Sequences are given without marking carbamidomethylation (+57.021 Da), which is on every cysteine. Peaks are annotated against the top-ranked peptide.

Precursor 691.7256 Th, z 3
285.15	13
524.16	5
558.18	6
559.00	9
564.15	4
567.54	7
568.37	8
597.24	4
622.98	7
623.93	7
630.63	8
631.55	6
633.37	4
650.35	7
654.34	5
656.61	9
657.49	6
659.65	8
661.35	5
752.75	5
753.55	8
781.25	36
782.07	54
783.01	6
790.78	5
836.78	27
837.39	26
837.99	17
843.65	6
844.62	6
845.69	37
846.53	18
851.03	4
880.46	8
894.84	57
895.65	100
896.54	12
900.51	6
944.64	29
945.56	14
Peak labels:
- y7, 843.65
- y8 +G, 900.51
- y14++, 781.25
- y15++ +Q, 845.69
- y16++ +V, 894.84
- y17++ +V, 944.64
- b3 +NAV, 285.15
- y15-H2O++ or y15-NH3++, 836.78
Likeliest peptide: NAVVQGLEQPHGLVVHPLR(+10), 0.99
Monoisotopic mass: 2072.1519 Da
Share of listed intensity explained: 35%
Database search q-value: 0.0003
From protein: Prolow-density lipoprotein receptor-related protein 1 (LRP1, Q07954)
Residues the ladder does not order: N1-A2, G6-H11, L13-R19

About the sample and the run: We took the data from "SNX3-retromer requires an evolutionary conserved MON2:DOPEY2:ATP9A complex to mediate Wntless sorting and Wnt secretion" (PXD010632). Organism of origin: Homo sapiens. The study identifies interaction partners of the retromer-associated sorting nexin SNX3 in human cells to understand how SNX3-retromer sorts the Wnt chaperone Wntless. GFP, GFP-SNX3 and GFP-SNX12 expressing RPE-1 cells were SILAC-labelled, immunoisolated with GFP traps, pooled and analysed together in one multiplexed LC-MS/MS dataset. Sample conditions: strain: RPE-1; material: cell lysate; extract: GFP nanotrap immunoprecipitation; silac channels: GFP (light), GFP-SNX3 (medium), GFP-SNX12 (heavy). Protease: trypsin. Mass spectrometer LTQ Orbitrap Velos, fragmentation CID. Fragment masses are of low resolution, good to about 0.5 m/z.